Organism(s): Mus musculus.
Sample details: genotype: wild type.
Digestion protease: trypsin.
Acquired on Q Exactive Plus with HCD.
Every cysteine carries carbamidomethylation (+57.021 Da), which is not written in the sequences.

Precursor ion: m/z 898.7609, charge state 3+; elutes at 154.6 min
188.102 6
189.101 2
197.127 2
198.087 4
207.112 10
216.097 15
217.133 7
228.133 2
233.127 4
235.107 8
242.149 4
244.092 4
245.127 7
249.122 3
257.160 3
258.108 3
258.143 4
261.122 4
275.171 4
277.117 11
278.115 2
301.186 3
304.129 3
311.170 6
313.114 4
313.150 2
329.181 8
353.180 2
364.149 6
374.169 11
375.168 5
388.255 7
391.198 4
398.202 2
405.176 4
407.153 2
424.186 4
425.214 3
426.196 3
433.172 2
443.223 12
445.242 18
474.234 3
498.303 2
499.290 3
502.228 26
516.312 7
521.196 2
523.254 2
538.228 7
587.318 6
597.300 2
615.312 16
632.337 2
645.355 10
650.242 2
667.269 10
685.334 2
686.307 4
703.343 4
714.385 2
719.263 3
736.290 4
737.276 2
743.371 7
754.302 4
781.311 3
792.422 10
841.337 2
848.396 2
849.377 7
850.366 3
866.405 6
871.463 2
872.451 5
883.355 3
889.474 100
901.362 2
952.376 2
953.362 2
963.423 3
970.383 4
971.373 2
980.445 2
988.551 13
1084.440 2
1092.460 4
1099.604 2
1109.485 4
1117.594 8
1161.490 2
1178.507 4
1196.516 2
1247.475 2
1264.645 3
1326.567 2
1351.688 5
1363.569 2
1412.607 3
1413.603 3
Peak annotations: {"275.171": "y2", "388.255": "y3", "516.312": "y4", "645.355": "y5", "792.422": "y6", "889.474": "y7", "445.242": "y7++", "988.551": "y8", "1117.594": "y9", "1264.645": "y10", "1351.688": "y11", "216.097": "b2", "329.181": "b3", "443.223": "b4", "703.343": "b6", "866.405": "b7", "980.445": "b8", "1109.485": "b9", "1196.516": "b10", "257.160": "y2-H2O", "258.143": "y2-NH3", "498.303": "y4-H2O", "499.290": "y4-NH3", "871.463": "y7-H2O", "872.451": "y7-NH3", "198.087": "b2-H2O", "311.170": "b3-H2O", "425.214": "b4-H2O", "426.196": "b4-NH3", "523.254": "b5-NH3", "685.334": "b6-H2O", "686.307": "b6-NH3", "848.396": "b7-H2O", "849.377": "b7-NH3", "963.423": "b8-NH3", "1092.460": "b9-NH3", "1178.507": "b10-H2O", "1326.567": "b11-NH3", "1412.607": "b12-H2O", "1413.603": "b12-NH3", "188.102": "a2", "301.186": "a3", "197.127": "int VP", "207.112": "int SF-CO", "217.133": "int PF-CO", "228.133": "int LN", "233.127": "int PY-CO", "235.107": "int SF", "242.149": "int QI", "244.092": "int NE", "245.127": "int PF", "249.122": "int FE-CO", "258.108": "int EQ", "261.122": "int PY", "277.117": "int FE", "278.115": "int YN", "364.149": "int ESF", "374.169": "int PFE", "375.168": "int NPY", "405.176": "int FEQ", "407.153": "int YNE", "424.186": "int PYY", "502.228": "int PFEQ", "538.228": "int NPYY", "615.312": "int PFEQI", "667.269": "int PYYNE", "743.371": "int PFEQIQ", "754.302": "int PYYNES"}
Plausible peptides:
- NTLNPYYNESFSFEVPFEQIQK - 99%
Mass error: -1.5 ppm
Bond coverage: 18 of 21
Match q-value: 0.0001
Protein: Synaptotagmin-1 (Syt1, P46096)
Protein positions: 333-354
Species: Mus musculus
Precursor neutral mass: 2693.261 Da